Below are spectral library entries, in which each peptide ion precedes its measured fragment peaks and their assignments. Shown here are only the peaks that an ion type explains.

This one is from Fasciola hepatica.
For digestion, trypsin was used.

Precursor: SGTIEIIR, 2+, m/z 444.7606
productMz: 530.3285; relInt: 100; label: y4
productMz: 401.2888; relInt: 29; label: y3
productMz: 726.4598; relInt: 25; label: y6-H2O
productMz: 744.4655; relInt: 25; label: y6
productMz: 341.1836; relInt: 18; label: b4-H2O
productMz: 288.2014; relInt: 13; label: y2
productMz: 246.1116; relInt: 11; label: b3
productMz: 512.3199; relInt: 8; label: y4-H2O
productMz: 643.4064; relInt: 8; label: y5
productMz: 801.4795; relInt: 8; label: y7
productMz: 175.1162; relInt: 6; label: y1
productMz: 228.0980; relInt: 6; label: b3-H2O
productMz: 714.4012; relInt: 5; label: b7
productMz: 783.4825; relInt: 3; label: y7-H2O
Match confidence: near certain

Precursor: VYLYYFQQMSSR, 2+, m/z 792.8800
productMz: 736.3447; relInt: 100; label: y6
productMz: 1046.4789; relInt: 97; label: y8
productMz: 1209.5205; relInt: 91; label: y9
productMz: 263.1348; relInt: 87; label: b2
productMz: 235.1482; relInt: 80; label: a2
productMz: 376.2194; relInt: 51; label: b3
productMz: 1322.6288; relInt: 47; label: y10
productMz: 539.2850; relInt: 46; label: b4
productMz: 977.4866; relInt: 29; label: b7
productMz: 349.1833; relInt: 24; label: y3
productMz: 1323.6154; relInt: 24; label: b10
productMz: 136.0763; relInt: 23; label: imm Y
productMz: 480.2207; relInt: 23; label: y4
productMz: 1105.5184; relInt: 23; label: b8
productMz: 1191.5393; relInt: 20; label: y9-H2O
productMz: 608.2874; relInt: 19; label: y5
productMz: 245.1242; relInt: 17; label: b2-H2O
Match confidence: near certain

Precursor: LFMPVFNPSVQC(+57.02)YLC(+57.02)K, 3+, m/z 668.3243
productMz: 261.1595; relInt: 100; label: b2
productMz: 871.3932; relInt: 90; label: y6
productMz: 1154.5258; relInt: 60; label: y9
productMz: 233.1663; relInt: 53; label: a2
productMz: 970.4581; relInt: 40; label: y7
productMz: 1611.7625; relInt: 40; label: y13
productMz: 1415.6387; relInt: 32; label: y11
productMz: 1057.4834; relInt: 31; label: y8
productMz: 871.9161; relInt: 28; label: y14 2+
productMz: 849.4216; relInt: 26; label: b7
productMz: 854.3574; relInt: 23; label: y6-NH3
productMz: 1015.5078; relInt: 22; label: b9-H2O
productMz: 583.2941; relInt: 22; label: y4
productMz: 392.2039; relInt: 18; label: b3
productMz: 344.2008; relInt: 18; label: int PVF
productMz: 735.3922; relInt: 18; label: b6
productMz: 1132.6071; relInt: 18; label: b10
productMz: 420.2353; relInt: 13; label: y3
productMz: 945.4308; relInt: 13; label: y15 2+
productMz: 120.0804; relInt: 10; label: imm F
productMz: 1268.5616; relInt: 9; label: y10
Match confidence: near certain

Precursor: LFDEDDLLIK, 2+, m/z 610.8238
productMz: 960.4854; relInt: 100; label: y8
productMz: 233.1663; relInt: 57; label: a2
productMz: 1220.6302; relInt: 42; label: precursor
productMz: 1107.5583; relInt: 32; label: y9
productMz: 261.1594; relInt: 22; label: b2
productMz: 486.3680; relInt: 8; label: y4
productMz: 260.1952; relInt: 7; label: y2
productMz: 848.3622; relInt: 7; label: b7
productMz: 554.2808; relInt: 5; label: y9 2+
productMz: 716.4146; relInt: 5; label: y6
Match confidence: near certain